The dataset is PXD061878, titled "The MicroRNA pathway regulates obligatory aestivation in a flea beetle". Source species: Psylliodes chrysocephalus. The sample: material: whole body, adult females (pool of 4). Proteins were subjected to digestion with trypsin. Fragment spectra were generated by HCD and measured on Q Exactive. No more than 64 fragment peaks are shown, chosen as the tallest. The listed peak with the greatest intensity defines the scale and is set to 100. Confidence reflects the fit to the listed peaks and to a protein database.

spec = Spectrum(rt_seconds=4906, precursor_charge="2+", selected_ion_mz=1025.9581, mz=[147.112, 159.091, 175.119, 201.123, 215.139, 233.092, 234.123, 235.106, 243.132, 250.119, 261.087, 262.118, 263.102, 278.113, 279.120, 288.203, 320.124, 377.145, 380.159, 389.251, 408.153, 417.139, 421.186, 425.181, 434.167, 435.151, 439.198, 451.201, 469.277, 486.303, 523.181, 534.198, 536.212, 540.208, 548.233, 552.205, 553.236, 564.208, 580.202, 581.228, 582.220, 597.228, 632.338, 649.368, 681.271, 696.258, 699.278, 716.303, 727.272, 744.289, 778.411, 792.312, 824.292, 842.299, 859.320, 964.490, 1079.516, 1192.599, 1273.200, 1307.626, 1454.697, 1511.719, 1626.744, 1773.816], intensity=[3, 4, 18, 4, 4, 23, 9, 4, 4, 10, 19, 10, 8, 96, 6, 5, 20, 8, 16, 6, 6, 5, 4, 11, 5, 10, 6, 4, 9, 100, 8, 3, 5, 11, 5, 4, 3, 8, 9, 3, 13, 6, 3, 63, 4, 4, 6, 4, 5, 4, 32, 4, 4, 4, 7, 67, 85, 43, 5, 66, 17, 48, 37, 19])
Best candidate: YNFDGFDIDWEYPTLR
ID confidence: 0.99
Elemental formula: C97H127N21O29
Monoisotopic mass: 2049.9109 Da
Error: -4.5 ppm
Share of listed intensity explained: 85%
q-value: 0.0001
Annotation: 159.091 [imm. W]; 175.119 [y1]; 215.139 [internal-TL]; 234.123 [internal-NF-CO]; 235.106 [internal-FD-CO]; 250.119 [a2]; 261.087 [b2-NH3]; 262.118 [internal-NF]; 263.102 [internal-FD]; 278.113 [b2]; 288.203 [y2]; 320.124 [internal-FDG]; 377.145 [internal-NFD]; 389.251 [y3]; 408.153 [b3-NH3]; 425.181 [b3]; 434.167 [internal-NFDG]; 435.151 [internal-DGFD]; 469.277 [y4-NH3]; 486.303 [y4]; 523.181 [b4-NH3]; 540.208 [b4]; 580.202 [b5-NH3]; 597.228 [b5]; 632.338 [y5-NH3]; 649.368 [y5]; 727.272 [b6-NH3]; 778.411 [y6]; 842.299 [b7-NH3]; 859.320 [b7]; 964.490 [y7]; 1079.516 [y8]; 1192.599 [y9]; 1307.626 [y10]; 1454.697 [y11]; 1511.719 [y12]; 1626.744 [y13]; 1773.816 [y14]